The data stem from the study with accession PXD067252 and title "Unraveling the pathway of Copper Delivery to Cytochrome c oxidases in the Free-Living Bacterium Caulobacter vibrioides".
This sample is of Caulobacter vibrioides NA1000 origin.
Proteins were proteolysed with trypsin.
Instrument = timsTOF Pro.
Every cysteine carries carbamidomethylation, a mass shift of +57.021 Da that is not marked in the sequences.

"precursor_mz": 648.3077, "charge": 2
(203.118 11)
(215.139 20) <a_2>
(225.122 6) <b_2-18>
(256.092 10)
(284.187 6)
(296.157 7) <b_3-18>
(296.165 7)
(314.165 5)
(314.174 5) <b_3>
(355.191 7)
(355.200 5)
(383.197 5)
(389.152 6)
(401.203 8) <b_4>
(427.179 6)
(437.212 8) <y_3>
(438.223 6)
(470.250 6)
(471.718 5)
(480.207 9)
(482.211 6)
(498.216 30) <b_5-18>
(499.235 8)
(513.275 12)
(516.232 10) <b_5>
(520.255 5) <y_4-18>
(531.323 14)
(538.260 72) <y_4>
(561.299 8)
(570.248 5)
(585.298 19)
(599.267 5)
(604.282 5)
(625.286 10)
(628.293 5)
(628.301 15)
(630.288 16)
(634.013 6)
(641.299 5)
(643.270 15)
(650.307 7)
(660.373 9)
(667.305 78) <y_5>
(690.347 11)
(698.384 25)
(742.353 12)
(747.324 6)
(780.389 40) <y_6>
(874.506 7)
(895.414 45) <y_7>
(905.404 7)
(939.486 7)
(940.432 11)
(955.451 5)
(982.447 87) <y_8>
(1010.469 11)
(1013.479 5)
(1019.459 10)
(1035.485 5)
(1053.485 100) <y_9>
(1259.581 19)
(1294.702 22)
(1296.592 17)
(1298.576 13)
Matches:
* EIASDLETFDR: 0.99
Formula: C55H86N14O22 | Calculated monoisotopic mass: 1294.6041 Da | Matched intensity: 53% | Protein: histidine kinase (ntrY, A0A0H3C8W0) | Location: 539-549 | Taxon: Caulobacter vibrioides
Likely co-fragmented peptide: LREGELPGSMTLEDLKR, 3+, precursor 648.68. Ions: y_4 531.323, b_5 585.298, b_6 698.384, b_9 939.486